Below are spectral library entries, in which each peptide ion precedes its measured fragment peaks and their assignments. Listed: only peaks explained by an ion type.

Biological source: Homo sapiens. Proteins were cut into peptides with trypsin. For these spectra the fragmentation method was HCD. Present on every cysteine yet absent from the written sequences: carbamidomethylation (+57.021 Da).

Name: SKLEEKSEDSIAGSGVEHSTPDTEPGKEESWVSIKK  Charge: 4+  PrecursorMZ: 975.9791
peak 129.102 1.000 [y1-H2O]
peak 130.086 0.089 [y1-NH3]
peak 147.113 0.162 [y1]
peak 216.134 0.250 [b2]
peak 257.197 0.076 [y2-H2O]
peak 275.207 0.381 [y2]
peak 283.176 0.255 [y7+++]
peak 311.206 0.118 [b3-H2O]
peak 329.218 0.215 [b3]
peak 388.292 0.088 [y3]
peak 458.259 0.154 [b4]
peak 475.323 0.294 [y4]
peak 567.266 0.078 [b10++]
peak 574.391 0.085 [y5]
peak 587.303 0.129 [b5]
peak 623.810 0.073 [b11++]
peak 628.292 0.074 [internal PGKEES]
peak 659.329 0.078 [b12++]
peak 685.376 0.107 [y12-H2O++]
peak 694.380 0.910 [y12++]
peak 715.397 0.181 [b6]
peak 809.427 0.161 [y14++]
peak 847.500 0.147 [y7]
peak 862.082 0.078 [y24+++]
peak 915.465 0.173 [y16++]
peak 922.191 0.086 [y34++++]
peak 971.725 0.152 [precursor-NH3++++]
peak 971.975 0.269 [precursor-NH3++++ M+1]
peak 972.227 0.244 [precursor-NH3++++ M+2]
peak 1009.507 0.112 [y18++]
peak 1027.485 0.083 [b20-H2O++]
peak 1027.990 0.129 [b20-H2O++ M+1]
peak 1036.486 0.111 [b20++]
peak 1046.490 0.132 [b9]
peak 1078.027 0.073 [y19++]
peak 1078.535 0.149 [y19++ M+1]
peak 1105.589 0.307 [y9]
peak 1133.529 0.186 [b10]
peak 1142.538 0.296 [b22++]
peak 1220.594 0.126 [y22++]
peak 1246.611 0.124 [b11]
peak 1248.568 0.168 [b24-H2O++]
peak 1257.576 0.445 [b24++]
peak 1290.702 0.120 [y11]
peak 1292.624 0.278 [y24++]
peak 1317.650 0.105 [b12]
peak 1328.144 0.162 [y25++]
peak 1387.752 0.408 [y12]
Conf.: 99%

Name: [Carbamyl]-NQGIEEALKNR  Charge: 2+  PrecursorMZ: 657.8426
peak 101.072 0.309 [imm Q]
peak 102.056 0.130 [imm E]
peak 112.088 0.043 [imm R-NH3]
peak 158.056 0.164 [b1]
peak 158.093 0.097 [y1-NH3]
peak 175.120 0.433 [y1]
peak 186.087 0.141 [internal QG]
peak 243.133 0.039 [internal IE]
peak 269.088 0.277 [b2-NH3]
peak 272.136 0.072 [y2-NH3]
peak 286.115 0.208 [b2]
peak 289.163 0.280 [y2]
peak 326.110 0.388 [b3-NH3]
peak 343.136 0.558 [b3]
peak 417.257 0.298 [y3]
peak 439.194 0.044 [b4-NH3]
peak 456.219 0.072 [b4]
peak 530.343 0.165 [y4]
peak 570.314 0.157 [y10-H2O++]
peak 570.808 0.190 [y10-NH3++]
peak 601.381 0.412 [y5]
peak 649.328 0.075 [precursor-NH3++]
peak 730.421 0.426 [y6]
peak 841.451 0.167 [y7-H2O]
peak 842.438 0.040 [y7-NH3]
peak 859.465 1.000 [y7]
peak 972.545 0.206 [y8]
peak 1029.570 0.538 [y9]
Conf.: 99%

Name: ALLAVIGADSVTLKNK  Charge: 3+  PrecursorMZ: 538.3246
peak 129.102 0.228 [y1-H2O]
peak 143.118 0.066 [internal AV-CO]
peak 147.113 0.047 [y1]
peak 157.133 1.000 [a2]
peak 171.113 0.157 [internal AV]
peak 185.128 0.914 [b2]
peak 185.165 0.203 [internal VI-CO]
peak 199.181 0.062 [internal LL-CO]
peak 213.159 0.046 [internal VI]
peak 227.176 0.045 [internal LL]
peak 242.150 0.066 [internal IGA]
peak 261.155 0.163 [y2]
peak 284.197 0.276 [internal LAV]
peak 298.212 0.172 [b3]
peak 357.175 0.075 [internal IGAD]
peak 369.246 0.055 [b4]
peak 389.250 0.240 [y3]
peak 488.278 0.046 [y9++]
peak 502.332 0.073 [y4]
peak 516.790 0.358 [y10++]
peak 573.328 0.405 [y11++]
peak 603.384 0.245 [y5]
peak 622.862 0.180 [y12++]
peak 658.384 0.354 [y13++]
peak 702.443 0.041 [y6]
peak 714.925 0.134 [y14++]
peak 715.423 0.170 [y14++ M+1]
peak 789.482 0.221 [y7]
peak 904.510 0.231 [y8]
peak 975.539 0.147 [y9]
peak 1032.568 0.607 [y10]
Conf.: 99%

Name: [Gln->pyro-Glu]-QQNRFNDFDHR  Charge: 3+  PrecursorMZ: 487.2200
peak 101.071 0.066 [imm Q]
peak 110.071 0.459 [imm H]
peak 112.087 0.097 [imm R-NH3]
peak 120.081 0.841 [imm F]
peak 156.593 0.124 [y2++]
peak 175.119 0.323 [y1]
peak 212.102 0.082 [a2]
peak 240.098 0.138 [b2]
peak 247.111 0.063 [b4-NH3++]
peak 255.624 0.077 [b4++]
peak 287.640 0.077 [y4++]
peak 294.167 0.064 [y2-H2O]
peak 312.177 1.000 [y2]
peak 427.204 0.199 [y3]
peak 482.244 0.086 [a4]
peak 493.216 0.071 [b4-NH3]
peak 510.241 0.320 [b4]
peak 574.271 0.115 [y4]
peak 657.311 0.134 [b5]
peak 689.299 0.151 [y5]
peak 771.354 0.074 [b6]
peak 869.352 0.088 [b7-NH3]
peak 886.379 0.254 [b7]
Conf.: 99%

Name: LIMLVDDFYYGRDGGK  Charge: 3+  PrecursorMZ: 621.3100
peak 129.102 0.067 [y1-H2O]
peak 136.076 0.067 [imm Y]
peak 147.113 0.050 [y1]
peak 185.165 0.085 [internal LV-CO]
peak 199.181 1.000 [a2]
peak 213.160 0.056 [internal LV]
peak 217.137 0.574 [internal IM-CO]
peak 227.175 0.403 [b2]
peak 245.132 0.402 [internal IM]
peak 261.156 0.192 [y3]
peak 330.129 0.113 [internal VDD]
peak 344.201 0.056 [internal MLV]
peak 358.216 0.124 [b3]
peak 376.182 0.038 [y4]
peak 378.130 0.075 [internal DDF]
peak 443.214 0.048 [internal LVDD]
peak 459.227 0.046 [internal MLVD]
peak 531.754 0.086 [y9++]
peak 589.311 0.265 [y6]
peak 646.780 0.192 [y11++]
peak 696.315 0.395 [y12++]
peak 735.345 0.052 [y7-NH3]
peak 752.369 0.488 [y7]
peak 752.856 0.258 [y13++]
peak 818.378 0.497 [y14++]
peak 874.919 0.037 [y15++]
peak 915.432 0.487 [y8]
peak 1062.501 0.363 [y9]
peak 1177.530 0.271 [y10]
peak 1274.547 0.071 [y11-H2O]
peak 1292.555 0.534 [y11]
peak 1391.622 0.296 [y12]
Conf.: 99%